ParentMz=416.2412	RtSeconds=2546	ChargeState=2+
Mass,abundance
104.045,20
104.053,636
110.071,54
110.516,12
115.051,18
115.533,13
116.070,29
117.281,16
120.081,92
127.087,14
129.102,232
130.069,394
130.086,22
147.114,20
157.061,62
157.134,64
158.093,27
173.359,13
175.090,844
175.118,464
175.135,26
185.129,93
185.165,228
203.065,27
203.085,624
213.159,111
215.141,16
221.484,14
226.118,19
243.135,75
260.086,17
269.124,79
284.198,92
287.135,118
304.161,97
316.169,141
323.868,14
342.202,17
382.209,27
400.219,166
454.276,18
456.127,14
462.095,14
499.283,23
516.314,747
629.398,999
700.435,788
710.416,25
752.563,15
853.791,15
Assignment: MALVLER, confident, 99%
Elemental formula: C36H66N10O10S; Calculated mass: 830.4684 Da; Intensity explained: 83%; Bond coverage: 5 of 6; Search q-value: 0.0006; Source protein: Triokinase/FMN cyclase (TKFC, Q3LXA3); Taxon: Homo sapiens; Order taken from the database: V4-L5
Marked peaks: 175.12 y(1) | 304.16 y(2) | 516.31 y(4) | 629.40 y(5) | 700.44 y(6) | 203.09 b(2) | 316.17 b(3) | 158.09 y(1)-NH3 | 287.14 y(2)-NH3 | 400.22 y(3)-NH3 | 499.28 y(4)-NH3 | 175.09 a(2) | 157.13 internal-AL-CO | 185.13 internal-AL | 185.17 internal-LV-CO | 213.16 internal-LV | 215.14 internal-LE-CO | 243.14 internal-LE | 284.20 internal-ALV | 342.20 internal-VLE | 104.05 imm(M)

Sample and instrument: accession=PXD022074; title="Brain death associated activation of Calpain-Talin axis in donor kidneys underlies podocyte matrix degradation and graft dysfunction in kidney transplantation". The analysed material came from Homo sapiens. The study asks whether proteolytic degradation of podocyte cytoskeletal proteins in kidneys donated after brain death relates to post-transplant graft dysfunction. Pooled donor kidney biopsies from suboptimal and good outcome groups were separated by SDS-PAGE, and gel lanes were cut into slices for protein topography and migration analysis (PROTOMAP). Each pool was run in two aliquot lanes. Sample details: run type: fraction series; material: kidney cortex biopsy, pooled; fraction: gel slice 12. Cleavage enzyme: trypsin. What were the spectra measured on? Q Exactive HF.